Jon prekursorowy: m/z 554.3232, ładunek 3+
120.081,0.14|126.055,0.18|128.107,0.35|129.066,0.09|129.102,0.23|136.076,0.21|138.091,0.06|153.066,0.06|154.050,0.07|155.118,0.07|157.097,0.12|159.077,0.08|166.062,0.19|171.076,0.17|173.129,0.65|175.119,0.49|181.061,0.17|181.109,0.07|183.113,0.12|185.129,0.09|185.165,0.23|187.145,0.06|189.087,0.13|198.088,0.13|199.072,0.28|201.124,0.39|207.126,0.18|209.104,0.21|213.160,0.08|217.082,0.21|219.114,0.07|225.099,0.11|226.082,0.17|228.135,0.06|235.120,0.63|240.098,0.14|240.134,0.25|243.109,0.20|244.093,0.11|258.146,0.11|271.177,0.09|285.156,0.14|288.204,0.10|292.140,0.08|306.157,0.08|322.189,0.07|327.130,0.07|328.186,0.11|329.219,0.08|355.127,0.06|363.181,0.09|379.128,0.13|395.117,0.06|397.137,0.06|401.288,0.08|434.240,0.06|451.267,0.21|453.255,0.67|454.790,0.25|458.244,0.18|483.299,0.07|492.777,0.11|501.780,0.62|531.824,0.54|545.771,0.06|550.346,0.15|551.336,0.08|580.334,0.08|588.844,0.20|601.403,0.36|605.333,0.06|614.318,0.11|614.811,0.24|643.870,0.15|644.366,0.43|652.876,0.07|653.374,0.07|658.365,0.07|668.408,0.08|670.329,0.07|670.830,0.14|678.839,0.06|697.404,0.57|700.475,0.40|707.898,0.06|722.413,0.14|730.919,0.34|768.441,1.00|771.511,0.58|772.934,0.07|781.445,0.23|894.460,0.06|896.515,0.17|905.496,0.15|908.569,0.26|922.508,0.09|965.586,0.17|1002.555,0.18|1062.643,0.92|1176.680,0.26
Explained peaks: 1062.64 [y10+], 173.13 [a2+], 771.51 [y7+], 531.82 [y10++], 175.12 [y1+], 644.37 [y12-NH3++], 700.48 [y6+], 201.12 [b2+], 601.40 [y5+], 730.92 [y14++], 1176.68 [y11+], 908.57 [y8+], 240.13 [b3-H2O+], 454.79 [y8++], 129.10 [int. GV-CO], 781.45 [y15++], 209.10 [int. HA], 243.11 [int. QN], 588.84 [y11++], 965.59 [y9+], 643.87 [y12-H2O++], 285.16 [int. GVQ], 722.41 [y14-NH3++], 183.11 [b2-H2O+], 157.10 [int. GV], 258.15 [b3+], 288.20 [y2+], 363.18 [int. PGHA], 271.18 [y2-NH3+], 292.14 [int. PGH], 401.29 [y3+], 580.33 [y11-NH3++], 159.08 [int. TG], 653.37 [y12++ isotope], 772.93 [y15-NH3++], 181.11 [int. HA-CO], 483.30 [y9++], 652.88 [y12++], 228.14 [int. VQ]
First choice: VTGVQNPGHAVSILLR (high, 99%)
Modified residues: none
Molecular formula: C73H125N23O21
Calculated mass: 1659.9420 Da
Precursor mass error: +3.4 ppm
Bonds covered: 14 of 15
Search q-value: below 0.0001

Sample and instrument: Protein cleavage by trypsin. Spectra were acquired by HCD fragmentation.